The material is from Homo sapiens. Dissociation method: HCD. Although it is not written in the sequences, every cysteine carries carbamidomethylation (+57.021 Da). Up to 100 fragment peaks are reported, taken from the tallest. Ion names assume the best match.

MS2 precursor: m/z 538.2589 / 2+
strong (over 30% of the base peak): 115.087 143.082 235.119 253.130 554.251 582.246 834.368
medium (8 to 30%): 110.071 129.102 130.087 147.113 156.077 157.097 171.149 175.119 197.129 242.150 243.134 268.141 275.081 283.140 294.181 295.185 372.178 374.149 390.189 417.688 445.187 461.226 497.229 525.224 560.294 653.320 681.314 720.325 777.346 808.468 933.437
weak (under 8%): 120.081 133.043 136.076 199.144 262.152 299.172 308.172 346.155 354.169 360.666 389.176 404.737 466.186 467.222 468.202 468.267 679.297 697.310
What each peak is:
- 156.08: y1 +H
- 253.13: y2 +P
- 390.19: y3 +H
- 461.23: y4 +A
- 560.29: y5 +V
- 720.33: y6 +C
- 360.67: y6^2
- 777.35: y7 +G
- 389.18: y7^2
- 834.37: y8 +G
- 417.69: y8^2
- 933.44: y9 +V
- 467.22: y9^2
- 143.08: b1 +(+43.01)-V
- 242.15: b2 +V
- 299.17: b3 +G
- 235.12: y2-H2O
- 372.18: y3-H2O
- 115.09: a1
- 129.10: int. VG-CO
- 157.10: int. VG
- 275.08: int. GGC
- 308.17: int. VAH
- 374.15: int. VGGC
- 468.20: int. CVAH
- 110.07: imm. H
- 133.04: imm. C(cam)
Top candidate: (+43.01)-VVGGCVAHPH
Match confidence: confident, 99%
Alternative assignments: none close
Modifications: carbamylation on the N-terminus
Elemental formula: C45H70N16O13S
Mass error: +0.3 ppm
Explained intensity: 61%
Cleavages seen: 9 of 9
Protein: Plasminogen (PLG, P00747)
Observed mass: 1074.503 Da
Residues the ladder does not order: none